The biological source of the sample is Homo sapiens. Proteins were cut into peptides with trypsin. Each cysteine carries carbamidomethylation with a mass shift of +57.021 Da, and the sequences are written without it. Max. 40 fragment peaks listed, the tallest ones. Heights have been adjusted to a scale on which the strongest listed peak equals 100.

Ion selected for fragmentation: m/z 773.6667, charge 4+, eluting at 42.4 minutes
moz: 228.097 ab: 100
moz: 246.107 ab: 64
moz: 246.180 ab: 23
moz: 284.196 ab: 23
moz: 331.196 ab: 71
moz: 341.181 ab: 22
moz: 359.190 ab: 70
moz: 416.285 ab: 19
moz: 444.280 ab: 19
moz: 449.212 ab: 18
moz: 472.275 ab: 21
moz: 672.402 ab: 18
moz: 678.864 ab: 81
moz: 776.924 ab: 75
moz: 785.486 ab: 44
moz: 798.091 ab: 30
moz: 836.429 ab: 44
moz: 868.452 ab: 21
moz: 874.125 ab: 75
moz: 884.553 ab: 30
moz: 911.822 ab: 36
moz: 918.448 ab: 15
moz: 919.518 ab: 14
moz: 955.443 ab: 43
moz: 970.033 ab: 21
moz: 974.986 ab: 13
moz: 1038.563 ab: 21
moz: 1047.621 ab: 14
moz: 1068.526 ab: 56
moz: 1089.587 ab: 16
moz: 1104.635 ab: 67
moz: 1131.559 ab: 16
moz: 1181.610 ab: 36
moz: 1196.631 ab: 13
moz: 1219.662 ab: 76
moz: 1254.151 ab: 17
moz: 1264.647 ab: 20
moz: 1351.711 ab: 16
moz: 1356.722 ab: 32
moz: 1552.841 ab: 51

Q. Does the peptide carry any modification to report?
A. No, there is none to report.

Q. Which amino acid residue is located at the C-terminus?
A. Lysine (K).

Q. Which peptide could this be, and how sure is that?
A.
#1 STGLILDSGATHTTAIPVHDGYVLQQGIVK (prob. 99%)

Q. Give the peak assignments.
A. 228.10 (b(3)-H2O) | 246.11 (b(3)) | 246.18 (y(2)) | 284.20 (int(GLI)) | 331.20 (a(4)) | 341.18 (b(4)-H2O) | 359.19 (b(4)) | 416.29 (y(4)) | 444.28 (a(5)) | 449.21 (int(PVHD)) | 472.28 (b(5)) | 672.40 (y(6)) | 678.86 (y(12) 2+) | 776.92 (y(14) 2+) | 785.49 (y(7)) | 798.09 (y(23) 3+) | 836.43 (y(24) 3+) | 874.13 (y(25) 3+) | 884.55 (y(8)) | 911.82 (y(26) 3+) | 970.03 (y(18) 2+) | 1038.56 (y(19) 2+) | 1047.62 (y(9)) | 1104.64 (y(10)) | 1196.63 (y(23) 2+) | 1219.66 (y(11)) | 1254.15 (y(24) 2+) | 1356.72 (y(12)) | 1552.84 (y(14))

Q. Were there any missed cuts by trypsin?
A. No site was missed.

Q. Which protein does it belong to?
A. Actin-like protein 6A (ACTL6A, O96019), residues 165 to 194.

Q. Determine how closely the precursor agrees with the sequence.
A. The calculated m/z is 773.6660, so the error is +0.9 ppm.

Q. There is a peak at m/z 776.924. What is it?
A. The ion y(14) 2+ accounts for m/z 776.924: the last 14 residues (PVHDGYVLQQGIVK), charge 2+.